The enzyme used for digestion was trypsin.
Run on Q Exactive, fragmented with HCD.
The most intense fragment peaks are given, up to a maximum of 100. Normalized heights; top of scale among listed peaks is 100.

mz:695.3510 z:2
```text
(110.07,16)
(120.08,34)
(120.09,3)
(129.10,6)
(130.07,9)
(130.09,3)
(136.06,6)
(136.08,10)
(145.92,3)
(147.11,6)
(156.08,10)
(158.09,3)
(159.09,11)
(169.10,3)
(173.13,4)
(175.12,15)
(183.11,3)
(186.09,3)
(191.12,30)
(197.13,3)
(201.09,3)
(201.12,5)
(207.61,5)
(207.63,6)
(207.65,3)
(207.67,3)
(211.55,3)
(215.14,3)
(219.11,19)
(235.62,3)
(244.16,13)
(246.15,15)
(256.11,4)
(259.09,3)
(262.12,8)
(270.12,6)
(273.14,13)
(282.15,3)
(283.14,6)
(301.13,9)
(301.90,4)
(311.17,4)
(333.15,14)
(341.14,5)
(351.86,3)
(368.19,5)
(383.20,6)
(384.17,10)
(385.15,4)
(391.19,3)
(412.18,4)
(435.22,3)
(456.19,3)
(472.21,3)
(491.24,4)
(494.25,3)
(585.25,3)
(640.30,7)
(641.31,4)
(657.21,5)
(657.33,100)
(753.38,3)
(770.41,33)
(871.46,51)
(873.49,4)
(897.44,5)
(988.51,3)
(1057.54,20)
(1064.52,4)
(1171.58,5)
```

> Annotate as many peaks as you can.
175.12 [y1]; 246.15 [y2]; 657.33 [y6]; 770.41 [y7]; 871.46 [y8]; 1057.54 [y9]; 1171.58 [y10]; 219.11 [b2]; 333.15 [b3]; 158.09 [y1-NH3]; 472.21 [y4-NH3]; 640.30 [y6-NH3]; 191.12 [a2]; 169.10 [int(PA)]; 186.09 [int(AN)]; 197.13 [int(TL-H2O)]; 201.09 [int(EA)]; 215.14 [int(TL)]; 262.12 [int(FN)]; 273.14 [int(NW-CO)]; 301.13 [int(NW)]; 412.18 [int(PANE)]; 120.08 [immonium F]; 159.09 [immonium W]

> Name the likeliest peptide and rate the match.
AFNWTLPANEAR
How sure: 99%